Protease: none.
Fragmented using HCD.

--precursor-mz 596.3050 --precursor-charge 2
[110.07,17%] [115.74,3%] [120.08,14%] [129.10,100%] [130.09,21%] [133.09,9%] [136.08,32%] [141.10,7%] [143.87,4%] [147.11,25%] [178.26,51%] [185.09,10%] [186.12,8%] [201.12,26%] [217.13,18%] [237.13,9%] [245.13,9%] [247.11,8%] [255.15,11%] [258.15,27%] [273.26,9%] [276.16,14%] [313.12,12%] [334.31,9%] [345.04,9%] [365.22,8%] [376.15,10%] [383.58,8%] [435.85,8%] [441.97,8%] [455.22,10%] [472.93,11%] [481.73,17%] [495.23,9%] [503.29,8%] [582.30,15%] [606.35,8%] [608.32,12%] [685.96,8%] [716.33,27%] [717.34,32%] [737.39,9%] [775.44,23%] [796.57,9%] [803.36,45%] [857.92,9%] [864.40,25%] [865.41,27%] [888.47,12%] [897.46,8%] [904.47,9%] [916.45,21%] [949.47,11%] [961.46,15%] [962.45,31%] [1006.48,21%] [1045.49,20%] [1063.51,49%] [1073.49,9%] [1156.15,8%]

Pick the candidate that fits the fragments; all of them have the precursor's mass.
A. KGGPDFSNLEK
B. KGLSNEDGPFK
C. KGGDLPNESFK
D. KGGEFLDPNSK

The peptide is KGGPDFSNLEK (A). Matching the b and y ions to the spectrum gives 12 for A, 5 for B, 6 for C and 6 for D.

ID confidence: firm, 99%
Peak assignments: 147.11 [y1], 276.16 [y2], 503.29 [y4], 737.39 [y6], 949.47 [y8], 1006.48 [y9], 1063.51 [y10], 186.12 [b2], 455.22 [b5], 803.36 [b8], 916.45 [b9], 1045.49 [b10], 129.10 [y1-H2O], 130.09 [y1-NH3], 258.15 [y2-H2O], 495.23 [y9-NH3++], 120.08 [F immonium]